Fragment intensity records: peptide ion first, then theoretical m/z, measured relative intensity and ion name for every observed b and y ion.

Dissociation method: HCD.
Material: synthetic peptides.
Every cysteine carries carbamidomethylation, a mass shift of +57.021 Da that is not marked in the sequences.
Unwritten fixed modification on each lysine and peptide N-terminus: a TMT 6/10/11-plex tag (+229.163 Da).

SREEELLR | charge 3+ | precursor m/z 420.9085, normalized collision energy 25
[175.119,909] y1
[201.147,30] y3++
[237.155,260] b2++
[288.203,290] y2
[301.677,130] b3++
[317.202,40] b1
[366.198,370] b4++
[401.287,500] y3
[430.719,859] b5++
[472.762,30] y7++
[487.261,929] b6++
[530.330,569] y4
[543.803,999] b7++
[659.372,200] y5
[788.415,150] y6
[860.431,50] b5
[973.515,130] b6

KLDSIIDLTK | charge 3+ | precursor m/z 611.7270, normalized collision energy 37
[294.218,70] b1++
[350.760,40] b2++
[376.276,220] y1
[408.273,999] b3++
[451.789,509] b4++
[477.323,350] y2
[508.331,500] b5++
[564.873,250] b6++
[587.428,30] b1
[590.407,410] y3
[622.387,839] b7++
[678.929,120] b8++
[700.512,10] b2
[705.434,490] y4
[729.453,50] b9++
[815.539,70] b3
[818.518,250] y5
[902.571,70] b4
[931.603,40] y6
[1015.655,70] b5
[1018.635,210] y7
[1128.739,20] b6
[1133.661,30] y8
[1243.766,80] b7
[1246.746,30] y9
[1356.850,20] b8

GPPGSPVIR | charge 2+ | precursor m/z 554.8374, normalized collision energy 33
[175.119,999] y1
[286.182,28] y5++
[287.192,694] b1
[288.203,83] y2
[363.219,55] y7++
[384.244,83] b2
[411.745,389] y8++
[484.324,97] y4
[538.319,55] b4
[571.356,28] y5
[625.351,472] b5
[628.378,42] y6
[725.430,166] y7
[821.472,527] b7
[822.483,680] y8
[934.556,319] b8

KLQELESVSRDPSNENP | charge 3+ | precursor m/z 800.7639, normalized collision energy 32
[116.071,927] y1
[230.114,214] y2
[294.218,214] b1++
[350.760,143] b2++
[359.156,71] y3
[414.789,285] b3++
[479.310,856] b4++
[535.852,500] b5++
[587.428,214] b1
[600.374,642] b6++
[643.890,428] b7++
[657.284,143] y6
[693.424,214] b8++
[736.940,143] b9++
[814.990,143] b10++
[872.504,856] b11++
[964.546,143] b13++
[1021.568,285] b14++
[1086.089,714] b15++
[1143.110,999] b16++
[1201.544,143] y11
[1330.587,143] y12
[1443.671,143] y13

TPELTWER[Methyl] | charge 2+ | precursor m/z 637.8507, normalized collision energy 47
[189.135,999] y1
[318.177,50] y2
[331.218,500] b1
[428.271,20] b2
[504.257,40] y3
[557.313,320] b3
[605.304,40] y4
[670.397,110] b4
[718.388,70] y5
[771.445,60] b5
[847.431,20] y6
[944.484,70] y7

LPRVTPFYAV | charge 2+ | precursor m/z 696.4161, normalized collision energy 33
[118.086,70] y1
[189.123,220] y2
[343.254,340] b1
[352.187,70] y3
[398.766,110] b5++
[447.292,10] b6++
[520.826,320] b7++
[596.308,70] y5
[596.408,20] b3
[602.358,929] b8++
[637.877,999] b9++
[796.524,50] b5
[1040.645,110] b7
[1049.578,190] y9
[1203.709,70] b8
[1274.746,20] b9

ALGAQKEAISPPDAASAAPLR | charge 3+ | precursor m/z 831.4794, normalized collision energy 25
[533.288,250] y11++
[578.858,250] b7++
[614.377,500] b8++
[670.919,999] b9++
[714.435,999] b10++
[756.436,500] y8
[869.001,500] b13++
[1065.569,500] y11
[1152.601,500] y12

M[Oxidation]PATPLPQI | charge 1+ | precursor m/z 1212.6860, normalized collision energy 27
[357.213,390] y3
[377.206,430] b1
[470.297,20] y4
[474.258,20] b2
[545.295,170] b3
[567.350,320] y5
[646.343,979] b4
[668.398,90] y6
[836.488,649] y8
[856.480,999] b6
[953.533,10] b7
[1081.591,110] b8